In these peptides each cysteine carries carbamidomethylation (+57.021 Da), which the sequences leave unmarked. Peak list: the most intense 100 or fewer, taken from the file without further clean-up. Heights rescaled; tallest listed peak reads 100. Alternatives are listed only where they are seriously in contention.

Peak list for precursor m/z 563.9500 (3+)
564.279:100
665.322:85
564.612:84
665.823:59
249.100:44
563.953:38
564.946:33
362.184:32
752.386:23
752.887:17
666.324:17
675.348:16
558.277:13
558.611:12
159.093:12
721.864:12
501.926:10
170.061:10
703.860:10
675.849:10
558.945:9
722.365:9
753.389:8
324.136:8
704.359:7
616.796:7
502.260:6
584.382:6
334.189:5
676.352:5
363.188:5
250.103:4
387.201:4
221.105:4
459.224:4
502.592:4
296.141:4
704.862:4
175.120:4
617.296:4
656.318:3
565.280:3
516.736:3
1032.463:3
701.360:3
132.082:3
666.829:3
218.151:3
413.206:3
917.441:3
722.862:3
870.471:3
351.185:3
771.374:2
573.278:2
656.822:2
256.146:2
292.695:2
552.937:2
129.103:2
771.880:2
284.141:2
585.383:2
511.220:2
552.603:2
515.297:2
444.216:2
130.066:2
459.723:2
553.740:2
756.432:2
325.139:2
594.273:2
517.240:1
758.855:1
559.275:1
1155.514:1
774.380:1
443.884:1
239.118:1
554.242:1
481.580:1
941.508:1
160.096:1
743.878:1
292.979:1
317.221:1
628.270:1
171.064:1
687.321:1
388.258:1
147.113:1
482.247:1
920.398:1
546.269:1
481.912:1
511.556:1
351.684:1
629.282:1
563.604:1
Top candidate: WPGPSSHANGDPVAVAK
P(correct): 0.90
PTMs: none
Molecular formula: C75H112N22O23
Monoisotopic mass: 1688.8271 Da
Precursor mass error: +0.7 ppm
Bond coverage: 11 of 16
From protein: Break repair meiotic recombinase recruitment factor 1 (BRME1, Q0VDD7)
Residues: 568-584
Protein's organism: Homo sapiens
Measured neutral mass: 1688.828 Da
Order not fixed by the main ion series: P4-H7, G10-D11, P12-V13
Labelled peaks:
y1+ +K	147.113
y2+ +A	218.151
y3+ +V	317.221
y4+ +A	388.258
y6+ +PV	584.382
y6++	292.695
y8+ +GD	756.432
y9+ +N	870.471
y10+ +A	941.508
y14++	675.348
y15++ +G	703.860
y16++ +P	752.386
y16+++	501.926
b2+ +WP	284.141
b11++	553.740
b14++ +PVA	687.321
y1-H2O+	129.103
y16-NH3++	743.878
b6-H2O+	594.273
a2+	256.146
parent-NH3+++	558.277
parent+++	563.953
Imm-W	159.093
Imm-W 13C	160.096
y16+++ 13C	502.260
y16+++ 13C2	502.592
b11++ 13C	554.242
parent-NH3+++ 13C	558.611
parent-NH3+++ 13C2	558.945
parent-NH3+++ 13C3	559.275
y6+ 13C	585.383
y14++ 13C	675.849
y14++ 13C2	676.352
y15++ 13C	704.359
y15++ 13C2	704.862
y16++ 13C	752.887
y16++ 13C2	753.389

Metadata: The sample was obtained from Homo sapiens. Fragmentation | HCD.